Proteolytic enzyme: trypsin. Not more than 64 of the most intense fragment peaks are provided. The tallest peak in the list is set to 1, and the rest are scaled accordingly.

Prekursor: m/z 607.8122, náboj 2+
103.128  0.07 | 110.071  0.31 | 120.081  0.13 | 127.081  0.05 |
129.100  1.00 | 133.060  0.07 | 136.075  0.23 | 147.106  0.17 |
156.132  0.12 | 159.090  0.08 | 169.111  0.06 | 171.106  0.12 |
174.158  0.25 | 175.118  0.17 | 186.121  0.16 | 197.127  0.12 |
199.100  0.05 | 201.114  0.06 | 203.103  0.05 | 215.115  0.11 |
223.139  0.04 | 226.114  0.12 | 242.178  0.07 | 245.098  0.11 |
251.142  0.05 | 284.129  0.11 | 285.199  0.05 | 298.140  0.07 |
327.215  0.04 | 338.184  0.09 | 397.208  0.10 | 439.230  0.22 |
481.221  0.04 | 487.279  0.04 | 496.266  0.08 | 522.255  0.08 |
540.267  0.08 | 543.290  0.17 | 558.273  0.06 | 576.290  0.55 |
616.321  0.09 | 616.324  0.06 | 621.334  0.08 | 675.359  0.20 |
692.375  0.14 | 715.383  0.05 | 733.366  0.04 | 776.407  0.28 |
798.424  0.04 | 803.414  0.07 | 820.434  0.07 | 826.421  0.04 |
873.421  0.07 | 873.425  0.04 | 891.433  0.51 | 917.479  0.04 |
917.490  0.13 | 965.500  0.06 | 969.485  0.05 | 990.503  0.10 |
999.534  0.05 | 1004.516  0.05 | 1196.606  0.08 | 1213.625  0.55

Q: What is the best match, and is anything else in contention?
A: (pyro)-QIVDTVHTYR
Match confidence: 99%

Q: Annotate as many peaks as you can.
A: 175.118 y1, 338.184 y2, 439.230 y3, 576.290 y4, 675.359 y5, 891.433 y7, 990.503 y8, 540.267 b5, 558.273 y4-H2O, 873.421 y7-H2O, 543.290 y9-H2O(2+), 522.255 b5-H2O, 197.127 a2, 110.071 immonium H, 136.075 immonium Y

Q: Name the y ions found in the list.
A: y1, y2, y3, y4, y5, y7 and y8.

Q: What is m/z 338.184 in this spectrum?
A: For m/z 338.184, the assignment is y2: the last 2 residues (YR), charge 1+.

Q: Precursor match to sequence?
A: Computed m/z 607.8118, giving +0.6 ppm error.

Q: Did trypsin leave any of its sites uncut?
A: None were missed.